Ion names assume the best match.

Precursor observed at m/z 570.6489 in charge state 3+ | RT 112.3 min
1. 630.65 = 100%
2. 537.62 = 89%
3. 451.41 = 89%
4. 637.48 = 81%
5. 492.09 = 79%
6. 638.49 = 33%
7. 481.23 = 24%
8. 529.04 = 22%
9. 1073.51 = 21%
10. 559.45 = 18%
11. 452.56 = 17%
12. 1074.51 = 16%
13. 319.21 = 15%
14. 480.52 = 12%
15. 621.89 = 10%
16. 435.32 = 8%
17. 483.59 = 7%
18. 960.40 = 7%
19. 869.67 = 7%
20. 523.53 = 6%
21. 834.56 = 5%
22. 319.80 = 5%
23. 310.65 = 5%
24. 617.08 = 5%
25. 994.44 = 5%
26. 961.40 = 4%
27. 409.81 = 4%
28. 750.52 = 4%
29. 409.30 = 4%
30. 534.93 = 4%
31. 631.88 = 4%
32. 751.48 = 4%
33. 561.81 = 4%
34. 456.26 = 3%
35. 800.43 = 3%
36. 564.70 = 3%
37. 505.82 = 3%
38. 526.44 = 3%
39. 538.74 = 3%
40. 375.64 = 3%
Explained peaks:
- y1, 451.41
- y2, 637.48
- y2^2, 319.21
- y3, 750.52
- b4, 800.43
- b5, 960.40
- b5^2, 481.23
- b6, 1073.51
- b6^2, 537.62
- b7^2, 630.65
- y1 13C, 452.56
- y2 13C, 638.49
- b5 13C, 961.40
- b6 13C, 1074.51
Call: (tmtpro)-SFFNC(cam)LWK(tmtpro) [98%]
Modifications: a TMTpro tag on the N-terminus, carbamidomethylation on C5 and a TMTpro tag on K8
Chemical formula: C69[13C]14H122N14[15N]4O18S
Calculated mass: 1708.9256 Da
Mass error: -0.4 ppm
Explained intensity: 68%
Backbone bonds with an ion: 4 of 7
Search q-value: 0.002
Order not fixed by the main ion series: S1-N4

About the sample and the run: Sampled organism(s): Mus musculus. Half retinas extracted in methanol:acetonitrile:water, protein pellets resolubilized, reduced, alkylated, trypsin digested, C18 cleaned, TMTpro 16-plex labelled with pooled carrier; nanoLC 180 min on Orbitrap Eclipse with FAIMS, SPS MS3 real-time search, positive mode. Conditions of this sample: material: retina; mixed conditions: nine mouse strains at 4, 12 and 18 months, both sexes, plus pooled carrier channel. Digested with trypsin. Tandem mass spectra were obtained on Orbitrap Eclipse by means of CID fragmentation. Fragment tolerance: 0.5 m/z.